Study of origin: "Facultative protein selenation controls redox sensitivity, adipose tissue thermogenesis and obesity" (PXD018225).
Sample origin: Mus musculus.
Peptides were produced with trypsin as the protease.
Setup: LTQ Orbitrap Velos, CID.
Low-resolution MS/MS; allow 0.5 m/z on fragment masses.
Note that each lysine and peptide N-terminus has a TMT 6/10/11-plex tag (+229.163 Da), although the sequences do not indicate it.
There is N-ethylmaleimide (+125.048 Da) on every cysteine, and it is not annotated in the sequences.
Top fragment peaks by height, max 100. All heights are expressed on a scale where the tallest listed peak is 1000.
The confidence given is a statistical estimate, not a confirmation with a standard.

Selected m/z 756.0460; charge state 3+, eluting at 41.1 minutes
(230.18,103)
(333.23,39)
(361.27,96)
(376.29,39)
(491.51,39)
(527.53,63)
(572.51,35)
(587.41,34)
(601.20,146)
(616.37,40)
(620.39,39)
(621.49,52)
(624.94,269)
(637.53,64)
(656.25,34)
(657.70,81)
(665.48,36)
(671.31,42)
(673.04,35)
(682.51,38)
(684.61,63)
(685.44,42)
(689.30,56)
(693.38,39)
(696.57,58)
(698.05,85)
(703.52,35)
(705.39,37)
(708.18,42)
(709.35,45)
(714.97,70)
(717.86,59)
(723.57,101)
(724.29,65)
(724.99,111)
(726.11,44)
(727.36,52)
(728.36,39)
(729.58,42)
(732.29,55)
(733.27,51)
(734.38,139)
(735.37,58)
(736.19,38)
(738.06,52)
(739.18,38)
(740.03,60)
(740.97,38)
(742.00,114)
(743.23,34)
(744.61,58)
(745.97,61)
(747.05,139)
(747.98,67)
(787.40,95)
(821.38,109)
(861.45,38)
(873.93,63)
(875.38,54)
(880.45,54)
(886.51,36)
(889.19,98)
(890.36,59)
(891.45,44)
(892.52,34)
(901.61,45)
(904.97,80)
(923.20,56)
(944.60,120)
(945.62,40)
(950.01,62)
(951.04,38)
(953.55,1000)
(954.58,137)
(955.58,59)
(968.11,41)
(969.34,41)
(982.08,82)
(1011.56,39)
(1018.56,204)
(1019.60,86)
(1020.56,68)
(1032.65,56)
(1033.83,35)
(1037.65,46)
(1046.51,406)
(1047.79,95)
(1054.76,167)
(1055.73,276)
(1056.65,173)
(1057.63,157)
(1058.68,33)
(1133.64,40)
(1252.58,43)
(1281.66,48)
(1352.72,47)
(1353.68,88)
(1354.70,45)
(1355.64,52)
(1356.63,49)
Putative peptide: MPSGSLSESSPRPSFWER [99%]
Elemental formula: C96[13C]4H153N26[15N]O31S
Monoisotopic mass: 2265.1051 Da
Precursor mass error: +4.9 ppm
Protein's organism: Mus musculus
Neutral mass: 2265.116 Da
Order not shown by the fragments: S3-E8, S9-R12, P13-F15
Labelled peaks: y6 821.38, y10++ 624.94, y16++ 904.97, y17++ 953.55, b1 361.27, b8 1018.56, b12++ 723.57, b15++ 889.19, b16++ 982.08, b17++ 1046.51, y17-H2O++ 944.60, b5-H2O 671.31, a1 333.23, b8 isotope 1019.60